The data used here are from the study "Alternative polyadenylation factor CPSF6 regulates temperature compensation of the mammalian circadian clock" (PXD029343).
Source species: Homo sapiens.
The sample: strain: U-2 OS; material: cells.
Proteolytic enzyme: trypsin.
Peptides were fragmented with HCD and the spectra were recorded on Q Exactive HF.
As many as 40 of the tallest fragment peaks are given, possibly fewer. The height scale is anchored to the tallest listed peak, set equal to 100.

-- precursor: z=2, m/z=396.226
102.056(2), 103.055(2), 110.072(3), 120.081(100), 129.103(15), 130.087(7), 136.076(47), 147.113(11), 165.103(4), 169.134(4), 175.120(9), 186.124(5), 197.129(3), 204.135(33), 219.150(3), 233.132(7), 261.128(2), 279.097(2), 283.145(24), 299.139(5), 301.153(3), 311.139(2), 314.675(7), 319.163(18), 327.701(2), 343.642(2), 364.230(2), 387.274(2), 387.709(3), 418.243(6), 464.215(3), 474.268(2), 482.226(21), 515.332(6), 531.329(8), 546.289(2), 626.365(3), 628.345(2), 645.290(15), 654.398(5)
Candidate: M(+15.99)LLVGSR
Reliability: 0.50
Observed mass: 790.437 Da
Ions assigned: 175.120 y1 | 197.129 b2-64 | 233.132 a2 | 261.128 b2 | 364.230 prec-64^2 | 387.709 prec-17^2 | 418.243 y4 | 531.329 y5